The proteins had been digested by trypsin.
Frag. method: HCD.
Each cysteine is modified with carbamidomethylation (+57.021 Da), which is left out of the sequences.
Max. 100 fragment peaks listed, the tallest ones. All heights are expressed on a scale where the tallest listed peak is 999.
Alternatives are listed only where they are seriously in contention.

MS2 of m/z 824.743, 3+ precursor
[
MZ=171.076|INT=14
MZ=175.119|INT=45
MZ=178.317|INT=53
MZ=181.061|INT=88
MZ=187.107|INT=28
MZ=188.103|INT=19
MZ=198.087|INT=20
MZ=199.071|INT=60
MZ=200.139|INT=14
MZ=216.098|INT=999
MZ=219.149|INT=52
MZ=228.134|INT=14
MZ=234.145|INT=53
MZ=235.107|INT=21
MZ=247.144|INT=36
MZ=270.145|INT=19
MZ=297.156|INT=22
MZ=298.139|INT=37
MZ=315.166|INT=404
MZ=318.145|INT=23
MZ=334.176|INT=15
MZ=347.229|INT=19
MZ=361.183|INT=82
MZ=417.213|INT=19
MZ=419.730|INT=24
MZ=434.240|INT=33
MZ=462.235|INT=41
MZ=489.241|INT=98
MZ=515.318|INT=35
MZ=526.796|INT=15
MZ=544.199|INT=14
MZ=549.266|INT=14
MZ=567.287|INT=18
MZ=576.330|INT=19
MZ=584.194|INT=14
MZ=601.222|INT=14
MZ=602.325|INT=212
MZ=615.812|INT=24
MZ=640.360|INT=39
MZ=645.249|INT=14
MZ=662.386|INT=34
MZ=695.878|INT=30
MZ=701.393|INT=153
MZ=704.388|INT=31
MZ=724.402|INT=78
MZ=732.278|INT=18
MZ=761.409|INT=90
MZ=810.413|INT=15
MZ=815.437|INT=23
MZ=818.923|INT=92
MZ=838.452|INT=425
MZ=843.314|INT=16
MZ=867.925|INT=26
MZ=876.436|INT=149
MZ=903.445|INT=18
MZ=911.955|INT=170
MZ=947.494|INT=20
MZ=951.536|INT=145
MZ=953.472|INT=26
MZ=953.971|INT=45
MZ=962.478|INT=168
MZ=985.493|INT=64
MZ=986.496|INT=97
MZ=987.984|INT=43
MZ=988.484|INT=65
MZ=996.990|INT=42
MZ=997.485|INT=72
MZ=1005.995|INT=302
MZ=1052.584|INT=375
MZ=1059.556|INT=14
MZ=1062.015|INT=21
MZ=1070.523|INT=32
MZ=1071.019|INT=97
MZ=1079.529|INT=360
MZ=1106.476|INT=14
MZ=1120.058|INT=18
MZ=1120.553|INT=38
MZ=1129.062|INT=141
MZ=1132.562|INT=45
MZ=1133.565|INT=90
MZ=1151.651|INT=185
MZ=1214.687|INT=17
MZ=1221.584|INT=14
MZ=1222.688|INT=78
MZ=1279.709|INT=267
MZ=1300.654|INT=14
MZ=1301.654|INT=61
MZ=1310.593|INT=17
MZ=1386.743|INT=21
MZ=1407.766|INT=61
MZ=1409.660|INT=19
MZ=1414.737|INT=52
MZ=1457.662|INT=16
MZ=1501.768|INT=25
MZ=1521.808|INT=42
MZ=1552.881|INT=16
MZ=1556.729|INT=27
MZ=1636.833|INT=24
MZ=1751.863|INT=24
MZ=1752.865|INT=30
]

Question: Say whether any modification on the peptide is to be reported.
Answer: No, none to report.

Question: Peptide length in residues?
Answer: Residue count: 23.

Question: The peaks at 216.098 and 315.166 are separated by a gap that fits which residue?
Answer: That is a gap of 99.068, so it matches valine (V) (residue mass 99.068).

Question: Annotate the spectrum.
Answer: 175.12 [y(1)], 188.10 [a(2)], 198.09 [b(2)-18], 199.07 [b(2)-17], 200.14 [int(QV-28)], 216.10 [b(2)], 219.15 [int(VF-28)], 228.13 [int(QV)], 235.11 [int(FS)], 247.14 [int(VF)], 297.16 [b(3)-18], 298.14 [b(3)-17], 315.17 [b(3)], 334.18 [int(VFS)], 361.18 [y(3)], 419.73 [y(7)^2+], 434.24 [a(4)], 462.24 [b(4)], 489.24 [y(4)], 526.80 [y(9)^2+], 549.27 [b(5)], 576.33 [y(10)^2+], 602.33 [y(5)], 640.36 [y(12)^2+], 695.88 [y(13)-17^2+], 701.39 [y(6)], 704.39 [y(13)^2+], 761.41 [y(14)^2+], 810.41 [y(15)-17^2+], 818.92 [y(15)^2+], 838.45 [y(7)], 867.93 [y(16)-17^2+], 876.44 [y(16)^2+], 903.45 [y(17)-17^2+], 911.96 [y(17)^2+], 951.54 [y(8)], 953.47 [y(18)-18^2+], 953.97 [y(18)-17^2+], 962.48 [y(18)^2+], 996.99 [y(19)-18^2+], 997.49 [y(19)-17^2+], 1006.00 [y(19)^2+], 1052.58 [y(9)], 1070.52 [y(20)-18^2+], 1071.02 [y(20)-17^2+], 1079.53 [y(20)^2+], 1120.06 [y(21)-18^2+], 1120.55 [y(21)-17^2+], 1129.06 [y(21)^2+], 1151.65 [y(10)], 1222.69 [y(11)], 1279.71 [y(12)], 1407.77 [y(13)], 1521.81 [y(14)], 1636.83 [y(15)], 1751.86 [y(16)], 1752.87 [y(16) 13C]

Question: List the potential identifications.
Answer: SQVFSTADDNQGAVTIHVLQGER
Assignment confidence: 99%

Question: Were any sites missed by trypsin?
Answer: No, none.

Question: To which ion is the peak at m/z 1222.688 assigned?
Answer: The peak at m/z 1222.688 is assigned to y(11), which represents the last 11 residues (AVTIHVLQGER), charge 1+.

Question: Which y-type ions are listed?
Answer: y1, y3, y4, y5, y6, y7, y8, y9, y10, y11, y12, y13, y14, y15, y16, y17, y18, y19, y20 and y21.